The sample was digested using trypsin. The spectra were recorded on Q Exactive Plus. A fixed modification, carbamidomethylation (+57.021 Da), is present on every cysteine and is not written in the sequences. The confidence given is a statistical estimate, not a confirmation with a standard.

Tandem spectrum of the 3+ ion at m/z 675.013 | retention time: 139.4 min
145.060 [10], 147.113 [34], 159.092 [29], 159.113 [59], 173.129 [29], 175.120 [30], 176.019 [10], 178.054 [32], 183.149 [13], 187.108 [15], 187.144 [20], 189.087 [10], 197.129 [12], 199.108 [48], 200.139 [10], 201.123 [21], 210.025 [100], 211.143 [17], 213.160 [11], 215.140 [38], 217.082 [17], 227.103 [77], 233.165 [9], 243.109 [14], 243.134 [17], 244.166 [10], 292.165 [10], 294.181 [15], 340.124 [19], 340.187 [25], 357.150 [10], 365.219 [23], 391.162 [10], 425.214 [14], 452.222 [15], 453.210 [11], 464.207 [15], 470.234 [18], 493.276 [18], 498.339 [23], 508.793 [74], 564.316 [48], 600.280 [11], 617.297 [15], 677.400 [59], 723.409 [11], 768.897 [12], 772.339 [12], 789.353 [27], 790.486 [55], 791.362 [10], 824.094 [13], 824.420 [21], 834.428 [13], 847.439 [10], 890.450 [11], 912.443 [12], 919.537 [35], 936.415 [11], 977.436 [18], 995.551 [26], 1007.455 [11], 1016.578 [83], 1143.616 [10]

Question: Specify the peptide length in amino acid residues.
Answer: The peptide has 18 residues.

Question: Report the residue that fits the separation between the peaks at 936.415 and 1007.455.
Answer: Gap of 71.040 observed, consistent with residue mass 71.037 for alanine (A).

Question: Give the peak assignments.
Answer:
| m/z | ion |
|---|---|
| 147.113 | y1 +K |
| 294.181 | y2 +F |
| 365.219 | y3 +A |
| 493.276 | y4 +Q |
| 564.316 | y5 +A |
| 677.400 | y6 +L |
| 790.486 | y7 +I |
| 919.537 | y8 +E |
| 1016.578 | y9 +P |
| 508.793 | y9(2+) |
| 243.109 | b2 +QN |
| 357.150 | b3 +N |
| 470.234 | b4 +I |
| 617.297 | b5 +F |
| 789.353 | b7 +N[Deamidated]G |
| 936.415 | b8 +F |
| 1007.455 | b9 +A |
| 768.897 | y14-NH3(2+) |
| 340.124 | b3-NH3 |
| 452.222 | b4-H2O |
| 453.210 | b4-NH3 |
| 600.280 | b5-NH3 |
| 772.339 | b7-NH3 |
| 199.108 | internal-PE-CO |
| 215.140 | internal-EI-CO |
| 227.103 | internal-PE |
| 243.134 | internal-EI |
| 340.187 | internal-PEI |
| 391.162 | internal-N[Deamidated]GFA |

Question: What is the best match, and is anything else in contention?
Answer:
1) QNNIFN[Deamidated]GFAPEILAQAFK: very likely